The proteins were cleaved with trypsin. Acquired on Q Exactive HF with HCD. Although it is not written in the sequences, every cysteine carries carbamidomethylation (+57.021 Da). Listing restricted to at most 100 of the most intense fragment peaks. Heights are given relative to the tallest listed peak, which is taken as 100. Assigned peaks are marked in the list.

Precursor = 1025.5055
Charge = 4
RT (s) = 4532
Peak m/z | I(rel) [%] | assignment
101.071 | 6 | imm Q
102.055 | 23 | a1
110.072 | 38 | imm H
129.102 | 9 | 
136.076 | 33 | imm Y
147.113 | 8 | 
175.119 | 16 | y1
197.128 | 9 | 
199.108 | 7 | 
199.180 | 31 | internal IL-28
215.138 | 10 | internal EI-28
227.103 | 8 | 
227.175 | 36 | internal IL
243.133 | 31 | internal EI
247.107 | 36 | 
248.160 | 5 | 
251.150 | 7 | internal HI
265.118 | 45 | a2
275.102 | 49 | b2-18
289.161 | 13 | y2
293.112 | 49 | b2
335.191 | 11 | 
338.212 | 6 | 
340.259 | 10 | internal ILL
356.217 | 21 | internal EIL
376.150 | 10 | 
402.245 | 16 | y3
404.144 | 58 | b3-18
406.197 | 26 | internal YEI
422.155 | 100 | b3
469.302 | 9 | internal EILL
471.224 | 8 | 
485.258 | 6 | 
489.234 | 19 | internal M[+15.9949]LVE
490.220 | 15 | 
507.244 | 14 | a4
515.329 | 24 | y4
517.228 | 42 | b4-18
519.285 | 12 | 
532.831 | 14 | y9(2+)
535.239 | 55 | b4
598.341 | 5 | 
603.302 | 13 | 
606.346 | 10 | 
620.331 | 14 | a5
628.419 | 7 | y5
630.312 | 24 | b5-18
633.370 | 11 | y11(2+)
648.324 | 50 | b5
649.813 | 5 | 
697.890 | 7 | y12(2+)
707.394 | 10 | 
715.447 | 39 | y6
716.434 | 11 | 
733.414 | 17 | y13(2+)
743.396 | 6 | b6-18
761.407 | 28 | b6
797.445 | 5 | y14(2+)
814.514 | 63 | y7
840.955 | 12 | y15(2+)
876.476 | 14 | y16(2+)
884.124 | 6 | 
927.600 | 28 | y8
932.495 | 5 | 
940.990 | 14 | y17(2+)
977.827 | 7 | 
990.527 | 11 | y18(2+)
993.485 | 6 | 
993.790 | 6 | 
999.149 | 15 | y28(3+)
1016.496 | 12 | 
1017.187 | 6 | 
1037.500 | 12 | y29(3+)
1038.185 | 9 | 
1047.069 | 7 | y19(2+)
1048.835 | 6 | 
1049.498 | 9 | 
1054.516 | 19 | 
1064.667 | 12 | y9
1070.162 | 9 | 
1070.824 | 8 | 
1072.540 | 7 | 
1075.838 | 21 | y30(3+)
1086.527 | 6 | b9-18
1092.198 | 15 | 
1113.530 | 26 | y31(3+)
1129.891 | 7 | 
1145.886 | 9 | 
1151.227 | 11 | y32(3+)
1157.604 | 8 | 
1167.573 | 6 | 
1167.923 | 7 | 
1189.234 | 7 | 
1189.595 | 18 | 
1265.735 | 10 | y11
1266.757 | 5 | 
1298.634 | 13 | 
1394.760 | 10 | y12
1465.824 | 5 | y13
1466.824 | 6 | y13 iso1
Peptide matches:
* EYEILLIDDGSSDNSAHM[+15.9949]LVEASQAENSHIVSILLNR [99%]
Modifications: oxidation on M18; Monoisotopic mass: 4097.9852 Da; Matched intensity: 76%; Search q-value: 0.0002